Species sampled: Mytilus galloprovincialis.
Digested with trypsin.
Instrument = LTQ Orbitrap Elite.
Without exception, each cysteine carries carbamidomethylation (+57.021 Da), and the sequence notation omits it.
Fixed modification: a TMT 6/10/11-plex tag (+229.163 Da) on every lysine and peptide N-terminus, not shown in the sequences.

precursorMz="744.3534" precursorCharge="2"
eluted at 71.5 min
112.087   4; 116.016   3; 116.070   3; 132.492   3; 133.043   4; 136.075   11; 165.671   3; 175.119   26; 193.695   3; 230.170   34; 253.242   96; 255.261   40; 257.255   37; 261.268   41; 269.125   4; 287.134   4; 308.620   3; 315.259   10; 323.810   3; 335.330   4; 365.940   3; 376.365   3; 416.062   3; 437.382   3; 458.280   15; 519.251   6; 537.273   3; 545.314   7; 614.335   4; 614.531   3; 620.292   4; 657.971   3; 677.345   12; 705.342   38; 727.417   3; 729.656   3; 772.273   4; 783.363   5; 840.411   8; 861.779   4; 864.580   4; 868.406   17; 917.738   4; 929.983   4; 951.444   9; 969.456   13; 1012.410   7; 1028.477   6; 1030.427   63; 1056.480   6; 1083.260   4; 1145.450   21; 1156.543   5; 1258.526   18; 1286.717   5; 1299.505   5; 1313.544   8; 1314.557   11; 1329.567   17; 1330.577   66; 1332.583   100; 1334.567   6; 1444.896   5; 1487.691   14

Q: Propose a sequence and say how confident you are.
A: LDSCYTSQER
How sure: 99%
Other contenders: none close

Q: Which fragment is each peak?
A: 112.087 Imm-R-NH3 | 133.043 Imm-C(cam) | 136.075 Imm-Y | 175.119 y(1) | 230.170 whole tag | 287.134 y(2)-NH3 | 315.259 a(1) | 458.280 b(2) | 519.251 y(4) | 545.314 b(3) | 677.345 a(4) | 705.342 b(4) | 783.363 y(6) | 840.411 a(5) | 868.406 b(5) | 951.444 b(6)-H2O | 969.456 b(6) | 1012.410 y(8)-H2O | 1030.427 y(8) | 1056.480 b(7) | 1145.450 y(9) | 1487.691 precursor